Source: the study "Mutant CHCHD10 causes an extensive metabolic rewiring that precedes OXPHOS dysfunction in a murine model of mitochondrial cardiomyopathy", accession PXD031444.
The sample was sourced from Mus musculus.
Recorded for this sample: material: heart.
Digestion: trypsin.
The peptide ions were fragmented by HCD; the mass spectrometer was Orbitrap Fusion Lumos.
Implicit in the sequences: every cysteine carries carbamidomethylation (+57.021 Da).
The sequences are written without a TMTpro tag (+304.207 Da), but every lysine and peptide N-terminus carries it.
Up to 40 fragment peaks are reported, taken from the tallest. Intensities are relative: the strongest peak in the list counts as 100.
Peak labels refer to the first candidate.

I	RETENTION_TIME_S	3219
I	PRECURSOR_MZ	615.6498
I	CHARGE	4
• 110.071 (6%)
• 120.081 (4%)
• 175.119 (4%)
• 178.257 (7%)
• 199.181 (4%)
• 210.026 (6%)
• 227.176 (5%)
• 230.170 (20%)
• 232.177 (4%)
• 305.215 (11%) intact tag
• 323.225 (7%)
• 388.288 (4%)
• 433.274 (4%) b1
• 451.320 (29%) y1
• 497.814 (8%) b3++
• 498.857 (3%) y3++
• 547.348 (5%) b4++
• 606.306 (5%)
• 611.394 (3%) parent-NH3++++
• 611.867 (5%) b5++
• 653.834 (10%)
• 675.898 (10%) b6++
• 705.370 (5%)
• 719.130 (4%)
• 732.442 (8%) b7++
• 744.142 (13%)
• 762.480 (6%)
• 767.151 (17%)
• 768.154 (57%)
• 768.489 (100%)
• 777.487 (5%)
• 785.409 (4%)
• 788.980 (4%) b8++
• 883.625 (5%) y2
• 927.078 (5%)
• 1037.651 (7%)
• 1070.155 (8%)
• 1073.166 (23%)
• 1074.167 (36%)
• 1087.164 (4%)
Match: QKEVEQLIKK, 99%
PTMs: only the fixed ones
Formula: C87[13C]28H199N19[15N]8O29
Error: +2.9 ppm
Explained intensity: 20%
Bonds covered: 8 of 9
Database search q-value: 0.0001
Protein: Proteasome subunit alpha type-4 (Psma4, Q9R1P0)
Residues: 230-239
Species: Mus musculus
Residues whose order the peaks leave open: K2-E3